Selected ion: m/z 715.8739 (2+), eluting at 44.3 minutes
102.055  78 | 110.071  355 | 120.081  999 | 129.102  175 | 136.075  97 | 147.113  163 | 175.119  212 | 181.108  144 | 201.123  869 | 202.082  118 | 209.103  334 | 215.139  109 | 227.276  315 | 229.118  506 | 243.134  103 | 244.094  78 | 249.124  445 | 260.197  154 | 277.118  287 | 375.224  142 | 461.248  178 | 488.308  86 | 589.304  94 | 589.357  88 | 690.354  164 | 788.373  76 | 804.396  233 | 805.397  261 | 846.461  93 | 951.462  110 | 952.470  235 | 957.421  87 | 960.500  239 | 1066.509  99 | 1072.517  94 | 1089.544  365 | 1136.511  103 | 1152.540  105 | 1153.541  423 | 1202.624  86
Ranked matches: {"DLIENEQTLDLK": "99%"}
PTMs: none
Calculated mass: 1429.7300 Da
Precursor mass error: +2.2 ppm
Bond coverage: 9 of 11
Order not fixed by the main ion series: D1-L2, E6-Q7
Annotated peaks:
102.055,immonium E
129.102,y1-H2O
147.113,y1
201.123,a2
229.118,b2
260.197,y2
375.224,y3
488.308,y4
589.357,y5
846.461,y7
960.500,y8
1072.517,y9-NH3
1089.544,y9
1153.541,b10-H2O
1202.624,y10
Apparently also in the isolation window: FESNFNTQATNR, 2+, precursor 714.83. Ions: y1 175.119, b2 277.118, y4 461.248, y5 589.304, y6 690.354, y7 804.396, y8 951.462, y10 1152.540

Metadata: Digestion of the proteins employed trypsin. Fragmentation technique: HCD.